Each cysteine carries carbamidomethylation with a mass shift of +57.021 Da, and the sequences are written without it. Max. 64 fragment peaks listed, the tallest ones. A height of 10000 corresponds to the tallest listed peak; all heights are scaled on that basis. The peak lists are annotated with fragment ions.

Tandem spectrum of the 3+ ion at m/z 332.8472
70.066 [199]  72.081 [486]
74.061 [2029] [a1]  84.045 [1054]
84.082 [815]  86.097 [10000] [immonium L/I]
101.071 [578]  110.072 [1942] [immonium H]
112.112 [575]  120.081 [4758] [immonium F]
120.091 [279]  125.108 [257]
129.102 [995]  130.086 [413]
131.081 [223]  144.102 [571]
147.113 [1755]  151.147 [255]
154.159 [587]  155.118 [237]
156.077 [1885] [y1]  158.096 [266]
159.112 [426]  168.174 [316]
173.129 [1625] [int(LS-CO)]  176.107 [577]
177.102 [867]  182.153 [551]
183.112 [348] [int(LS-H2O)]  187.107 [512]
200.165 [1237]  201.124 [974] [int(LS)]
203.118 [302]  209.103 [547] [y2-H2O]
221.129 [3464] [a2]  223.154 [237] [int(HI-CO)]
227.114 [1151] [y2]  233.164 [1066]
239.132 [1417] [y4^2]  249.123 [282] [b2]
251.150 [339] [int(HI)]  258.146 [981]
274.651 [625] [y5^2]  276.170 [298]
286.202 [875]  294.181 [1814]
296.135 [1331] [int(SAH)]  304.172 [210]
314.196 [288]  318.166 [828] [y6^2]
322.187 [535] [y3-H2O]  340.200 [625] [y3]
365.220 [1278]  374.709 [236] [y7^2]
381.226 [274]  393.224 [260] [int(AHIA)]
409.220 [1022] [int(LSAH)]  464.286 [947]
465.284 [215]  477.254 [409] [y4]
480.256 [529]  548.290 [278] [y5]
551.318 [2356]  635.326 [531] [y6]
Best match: TFLSAHIAH
Confidence: near certain
PTMs: none
Precursor error: +0.9 ppm
Explained intensity: 60%
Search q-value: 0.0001
Protein: palmitoyl-protein hydrolase (ath-1, A0A061ACY0)
Position in protein: 296-304
Precursor neutral mass: 995.520 Da
Order not fixed by the main ion series: T1-F2

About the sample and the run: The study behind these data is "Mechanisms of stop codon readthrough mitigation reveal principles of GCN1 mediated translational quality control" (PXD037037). The study's record names Caenorhabditis elegans and Homo sapiens. Digestion: trypsin. Mass spectrometer Q Exactive HF, fragmentation HCD.